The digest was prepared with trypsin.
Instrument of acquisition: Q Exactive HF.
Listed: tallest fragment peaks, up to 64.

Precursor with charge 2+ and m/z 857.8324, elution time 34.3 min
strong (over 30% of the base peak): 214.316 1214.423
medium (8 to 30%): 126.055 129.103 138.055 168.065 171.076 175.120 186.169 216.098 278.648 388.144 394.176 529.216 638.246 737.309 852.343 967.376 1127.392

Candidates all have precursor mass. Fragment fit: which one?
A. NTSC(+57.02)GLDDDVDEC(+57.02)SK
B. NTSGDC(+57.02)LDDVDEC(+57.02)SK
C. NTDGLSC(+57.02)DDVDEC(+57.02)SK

NTDGLSC(+57.02)DDVDEC(+57.02)SK (C).

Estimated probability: 99%
Marked peaks: y3 394.176, y5 638.246, y6 737.309, y7 852.343, y8 967.376, y9 1127.392, y10 1214.423, b2 216.098, b4 388.144, y1-H2O 129.103